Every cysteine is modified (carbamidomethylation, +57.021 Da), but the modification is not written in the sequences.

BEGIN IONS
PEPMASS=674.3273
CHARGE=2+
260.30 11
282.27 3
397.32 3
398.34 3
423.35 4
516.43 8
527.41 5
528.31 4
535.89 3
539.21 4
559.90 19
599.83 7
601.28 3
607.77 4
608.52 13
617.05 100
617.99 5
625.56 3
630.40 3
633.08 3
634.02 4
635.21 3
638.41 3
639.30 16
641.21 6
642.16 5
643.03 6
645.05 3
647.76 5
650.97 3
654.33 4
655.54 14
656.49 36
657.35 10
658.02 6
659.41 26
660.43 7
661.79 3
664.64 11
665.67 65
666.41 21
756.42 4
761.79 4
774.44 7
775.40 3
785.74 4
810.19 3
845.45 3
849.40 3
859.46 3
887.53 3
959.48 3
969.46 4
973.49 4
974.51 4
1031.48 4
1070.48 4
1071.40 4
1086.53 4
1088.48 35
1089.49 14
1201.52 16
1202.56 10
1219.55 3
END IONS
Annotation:
260.30,y2 +LK
659.41,y5 +RNE
774.44,y6 +D
887.53,y7 +I
974.51,y8 +S
1031.48,y9 +G
516.43,y9^2+
559.90,y10^2+ +S
617.05,y11^2+ +N
845.45,b8
959.48,b9 +N
1088.48,b10 +E
1201.52,b11 +L
756.42,y6-H2O
1070.48,b10-H2O
665.67,p-H2O^2+
660.43,y5 isotope
775.40,y6 isotope
1089.49,b10 isotope
1202.56,b11 isotope
Proposed peptide: DNSGSIDRNELK - 0.99
Modified residues: none
Calculated monoisotopic mass: 1346.6426 Da
Explained intensity: 57%
Cleavages seen: 11 of 11
Neutral mass: 1346.640 Da

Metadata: organism=Magallana gigas. Sample conditions: material: gill mitochondria; extract: phosphoprotein-enriched mitochondrial proteins. Proteins were subjected to digestion with trypsin. MS2 resolution: low (0.5 m/z tolerance).